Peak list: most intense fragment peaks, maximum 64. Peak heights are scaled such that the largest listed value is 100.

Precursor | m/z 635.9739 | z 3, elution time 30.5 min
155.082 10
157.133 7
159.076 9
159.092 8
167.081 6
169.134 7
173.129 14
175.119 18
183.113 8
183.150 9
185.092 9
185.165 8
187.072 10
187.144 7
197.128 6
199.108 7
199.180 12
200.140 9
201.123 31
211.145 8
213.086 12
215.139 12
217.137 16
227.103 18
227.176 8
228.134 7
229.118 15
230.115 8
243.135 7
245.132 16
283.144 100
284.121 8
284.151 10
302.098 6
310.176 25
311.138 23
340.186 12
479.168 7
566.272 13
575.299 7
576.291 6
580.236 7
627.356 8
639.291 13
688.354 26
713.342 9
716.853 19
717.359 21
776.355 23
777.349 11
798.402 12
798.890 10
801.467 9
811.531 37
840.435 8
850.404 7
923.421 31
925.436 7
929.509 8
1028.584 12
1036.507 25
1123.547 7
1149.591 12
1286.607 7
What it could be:
  YFYGPELLFHAEEYK	confident
PTMs: none | Theoretical neutral mass: 1904.8985 Da | Precursor mass error: +0.7 ppm | Share of listed intensity explained: 37% | Bond coverage: 8 of 14 | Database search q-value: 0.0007 | Termini: one end was not made by the enzyme
Identified fragments:
| m/z | ion |
|---|---|
| 310.176 | y2+ |
| 639.291 | y5+ |
| 776.355 | y6+ |
| 923.421 | y7+ |
| 1036.507 | y8+ |
| 1149.591 | y9+ |
| 575.299 | y9++ |
| 716.853 | y12++ |
| 311.138 | b2+ |
| 283.144 | a2+ |
| 284.121 | internal GPE |
| 340.186 | internal PEL |
| 717.359 | y12++ M+1 |

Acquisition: Cleaved with trypsin. Measured on Orbitrap Exploris 240 (HCD).